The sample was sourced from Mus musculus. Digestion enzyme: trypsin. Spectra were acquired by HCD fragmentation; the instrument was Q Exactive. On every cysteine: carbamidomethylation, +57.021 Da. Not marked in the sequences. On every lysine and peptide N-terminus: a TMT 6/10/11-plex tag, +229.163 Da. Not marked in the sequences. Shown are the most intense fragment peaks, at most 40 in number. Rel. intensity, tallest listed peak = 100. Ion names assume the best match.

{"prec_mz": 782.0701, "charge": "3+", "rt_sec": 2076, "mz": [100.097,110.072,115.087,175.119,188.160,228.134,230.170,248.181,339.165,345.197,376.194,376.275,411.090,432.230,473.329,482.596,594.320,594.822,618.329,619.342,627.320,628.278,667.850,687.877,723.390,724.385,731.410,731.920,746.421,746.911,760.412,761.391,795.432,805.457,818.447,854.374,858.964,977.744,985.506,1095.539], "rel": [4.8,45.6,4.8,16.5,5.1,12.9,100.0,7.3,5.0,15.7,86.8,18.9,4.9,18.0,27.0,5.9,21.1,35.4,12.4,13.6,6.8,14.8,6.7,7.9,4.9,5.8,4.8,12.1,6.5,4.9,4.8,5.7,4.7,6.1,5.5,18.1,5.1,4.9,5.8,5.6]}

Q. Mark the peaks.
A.
175.119  y1
376.194  y4
628.278  y6
854.374  y8
345.197  b1
432.230  b2
618.329  b4
731.410  b5
818.447  b6
858.964  b11²⁺
110.072  immonium H
230.170  intact tag

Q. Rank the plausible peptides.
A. N[Deamidated]SVSLSWEKPEHDGGSR [high]

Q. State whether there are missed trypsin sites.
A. None were missed.

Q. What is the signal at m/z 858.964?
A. The ion at m/z 858.964 is b11²⁺, corresponding to the first 11 residues (NSVSLSWEKPE), charge 2+.

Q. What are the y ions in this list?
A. y1, y4, y6 and y8.